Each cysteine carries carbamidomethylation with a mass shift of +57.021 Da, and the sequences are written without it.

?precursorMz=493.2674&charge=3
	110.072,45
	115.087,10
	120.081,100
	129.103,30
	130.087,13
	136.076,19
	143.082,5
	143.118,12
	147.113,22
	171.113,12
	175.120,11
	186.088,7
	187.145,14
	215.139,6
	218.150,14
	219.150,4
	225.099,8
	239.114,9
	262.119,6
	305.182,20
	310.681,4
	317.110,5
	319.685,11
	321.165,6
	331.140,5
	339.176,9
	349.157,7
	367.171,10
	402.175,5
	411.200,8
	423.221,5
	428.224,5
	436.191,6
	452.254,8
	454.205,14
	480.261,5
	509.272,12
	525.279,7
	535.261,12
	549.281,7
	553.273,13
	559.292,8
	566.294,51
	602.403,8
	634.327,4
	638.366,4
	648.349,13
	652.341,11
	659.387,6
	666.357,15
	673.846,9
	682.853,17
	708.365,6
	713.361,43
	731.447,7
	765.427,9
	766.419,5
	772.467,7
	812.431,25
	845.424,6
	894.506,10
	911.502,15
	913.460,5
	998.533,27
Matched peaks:
mz,ion
110.072,H immonium
120.081,F immonium
129.103,y(1)-H2O
130.087,y(1)-NH3
143.118,a(2)
147.113,y(1)
171.113,b(2)
218.150,y(2)
225.099,HS internal
239.114,TH internal
262.119,FGG internal
305.182,y(3)
367.171,GATH internal
452.254,y(4)
480.261,b(5)
509.272,y(5)
549.281,b(6)-H2O
559.292,y(11)-H2O^2
566.294,y(6)
638.366,a(7)
648.349,b(7)-H2O
666.357,b(7)
673.846,y(14)-H2O^2
682.853,y(14)^2
713.361,y(7)
765.427,b(8)
812.431,y(8)
911.502,y(9)
998.533,y(10)
Top hit: IGATHSVVFGGFSAK
Confidence in the match: 99%
Elemental formula: C68H104N18O19; Calculated mass: 1476.7725 Da; Mass error: +5.3 ppm; Explained intensity: 67%; Neutral mass: 1476.780 Da; Order not fixed by the main ion series: A3-H5

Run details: The analysed material came from Burkholderia sp. H5.7(2011). Sample conditions: strain: SRS-46; genome: SAMN08567954; material: cells; treatment: untreated (no uranium); dose: 0 µM uranium; time: 1 day; medium: 4 M medium with 0.04% yeast extract. Proteins were cut into peptides with trypsin. Which instrument? Q Exactive.